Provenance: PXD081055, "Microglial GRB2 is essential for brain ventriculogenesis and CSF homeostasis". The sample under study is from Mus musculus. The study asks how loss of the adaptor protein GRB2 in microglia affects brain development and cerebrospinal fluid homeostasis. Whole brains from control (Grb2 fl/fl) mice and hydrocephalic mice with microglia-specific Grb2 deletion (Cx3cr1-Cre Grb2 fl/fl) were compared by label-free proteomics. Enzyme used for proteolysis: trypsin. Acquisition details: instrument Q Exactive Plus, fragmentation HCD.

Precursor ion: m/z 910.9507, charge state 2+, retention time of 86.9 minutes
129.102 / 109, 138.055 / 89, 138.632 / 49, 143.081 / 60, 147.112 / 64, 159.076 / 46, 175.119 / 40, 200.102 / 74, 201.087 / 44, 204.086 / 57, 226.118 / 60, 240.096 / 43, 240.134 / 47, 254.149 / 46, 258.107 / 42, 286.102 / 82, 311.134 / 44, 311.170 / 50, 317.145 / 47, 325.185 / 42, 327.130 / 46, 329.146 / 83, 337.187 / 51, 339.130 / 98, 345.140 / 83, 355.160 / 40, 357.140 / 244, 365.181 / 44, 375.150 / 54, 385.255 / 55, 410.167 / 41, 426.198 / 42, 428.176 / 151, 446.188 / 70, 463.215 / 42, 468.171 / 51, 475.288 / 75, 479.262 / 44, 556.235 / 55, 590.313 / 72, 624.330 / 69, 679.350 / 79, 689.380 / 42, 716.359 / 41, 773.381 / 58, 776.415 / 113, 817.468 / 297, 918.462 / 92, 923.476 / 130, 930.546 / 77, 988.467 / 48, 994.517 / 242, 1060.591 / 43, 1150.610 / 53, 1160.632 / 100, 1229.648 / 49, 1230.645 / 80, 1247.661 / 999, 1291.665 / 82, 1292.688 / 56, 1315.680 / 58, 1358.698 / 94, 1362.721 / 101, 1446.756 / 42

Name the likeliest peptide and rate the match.
- ESSAAQPGVAFSVDNTIK, secure, 99%

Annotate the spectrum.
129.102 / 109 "y1-18", 138.055 / 89 "none", 138.632 / 49 "none", 143.081 / 60 "int(AA)", 147.112 / 64 "y1", 159.076 / 46 "int(SA)", 175.119 / 40 "none", 200.102 / 74 "int(AQ)", 201.087 / 44 "none", 204.086 / 57 "none", 226.118 / 60 "int(QP)", 240.096 / 43 "none", 240.134 / 47 "none", 254.149 / 46 "int(PGV)", 258.107 / 42 "none", 286.102 / 82 "b3-18", 311.134 / 44 "none", 311.170 / 50 "none", 317.145 / 47 "int(SSAA)", 325.185 / 42 "int(PGVA)", 327.130 / 46 "none", 329.146 / 83 "int(VDN)", 337.187 / 51 "none", 339.130 / 98 "none", 345.140 / 83 "none", 355.160 / 40 "none", 357.140 / 244 "b4-18", 365.181 / 44 "none", 375.150 / 54 "b4", 385.255 / 55 "none", 410.167 / 41 "none", 426.198 / 42 "none", 428.176 / 151 "b5-18", 446.188 / 70 "b5", 463.215 / 42 "none", 468.171 / 51 "none", 475.288 / 75 "y4", 479.262 / 44 "none", 556.235 / 55 "b6-18", 590.313 / 72 "y5", 624.330 / 69 "y12(2+)", 679.350 / 79 "y13-18(2+)", 689.380 / 42 "y6", 716.359 / 41 "none", 773.381 / 58 "none", 776.415 / 113 "y7", 817.468 / 297 "none", 918.462 / 92 "none", 923.476 / 130 "y8", 930.546 / 77 "none", 988.467 / 48 "none", 994.517 / 242 "y9", 1060.591 / 43 "none", 1150.610 / 53 "y11", 1160.632 / 100 "none", 1229.648 / 49 "y12-18", 1230.645 / 80 "y12-17", 1247.661 / 999 "y12", 1291.665 / 82 "none", 1292.688 / 56 "none", 1315.680 / 58 "none", 1358.698 / 94 "y13-17", 1362.721 / 101 "none", 1446.756 / 42 "y14"

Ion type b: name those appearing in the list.
b4 and b5.

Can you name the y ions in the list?
y1, y4, y5, y6, y7, y8, y9, y11, y12 and y14.